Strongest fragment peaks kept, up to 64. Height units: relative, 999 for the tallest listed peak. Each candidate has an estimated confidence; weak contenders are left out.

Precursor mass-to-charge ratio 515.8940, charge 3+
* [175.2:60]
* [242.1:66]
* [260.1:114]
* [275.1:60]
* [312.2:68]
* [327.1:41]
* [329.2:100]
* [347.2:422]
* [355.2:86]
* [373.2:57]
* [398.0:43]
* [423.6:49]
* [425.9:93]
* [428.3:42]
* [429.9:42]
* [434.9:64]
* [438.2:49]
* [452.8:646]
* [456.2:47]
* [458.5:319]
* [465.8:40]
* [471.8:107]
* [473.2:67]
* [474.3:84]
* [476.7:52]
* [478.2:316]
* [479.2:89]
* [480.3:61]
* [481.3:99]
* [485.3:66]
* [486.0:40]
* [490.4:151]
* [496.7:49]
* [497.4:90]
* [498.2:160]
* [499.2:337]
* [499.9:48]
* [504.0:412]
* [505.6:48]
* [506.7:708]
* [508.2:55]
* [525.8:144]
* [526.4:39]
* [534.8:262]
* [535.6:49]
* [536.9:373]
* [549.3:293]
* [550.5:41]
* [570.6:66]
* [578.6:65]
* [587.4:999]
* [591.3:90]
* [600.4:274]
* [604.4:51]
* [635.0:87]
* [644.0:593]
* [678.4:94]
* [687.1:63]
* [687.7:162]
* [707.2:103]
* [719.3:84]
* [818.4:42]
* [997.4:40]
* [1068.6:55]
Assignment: DGSITGHEAEAMGRD, 99%
Modified residues: none | Monoisotopic mass: 1544.6525 Da | Precursor error: +4.9 ppm | Matched intensity: 63% | Bond coverage: 9 of 14 | Protein's organism: Acidithiobacillus caldus | Stretches of unproven order: D1-G2, H7-A9, G13-D15
Peak assignments: 587.4 -> y11++, 644.0 -> y12++, 347.2 -> y3, 536.9 -> y10++, 499.2 -> b10++, 458.5 -> y13+++, 478.2 -> y4, 549.3 -> y5, 600.4 -> b12++, 534.8 -> b11++, 687.7 -> y13++, 490.4 -> b10-H2O++, 525.8 -> b11-H2O++, 260.1 -> b3, 471.8 -> b14+++ or y14-H2O+++, 329.2 -> y3-H2O, 678.4 -> y6, 425.9 -> b9-H2O++, 591.3 -> b12-H2O++, 479.2 -> y4 M+1, 635.0 -> y12-H2O++, 355.2 -> b4-H2O, 474.3 -> b5, 242.1 -> b3-H2O, 434.9 -> b9++, 275.1 -> y5++, 373.2 -> b4, 508.2 -> y9++, 1068.6 -> b11, 456.2 -> b5-H2O, 550.5 -> y5 M+1, 997.4 -> b10

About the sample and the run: Source species: Acidithiobacillus caldus. Acetone-precipitated proteins dissolved in urea/thiourea, reduced with DTT, alkylated with iodoacetamide, digested with LysC then trypsin, desalted on STAGE tips; nano-LC with a 180 min gradient, Orbitrap MS/MS, positive mode, data-dependent acquisition. The sample: strain: DSM 8584; genome: GCF_000175575.2; setting: axenic continuous culture, 38 °C; medium: Mackintosh basal salt medium with 5 mM potassium tetrathionate, pH 2.0. Protease for the digest: trypsin. The measurements used LTQ Orbitrap Elite as the mass spectrometer and CID for fragmentation. Fragment tolerance: 0.5 m/z.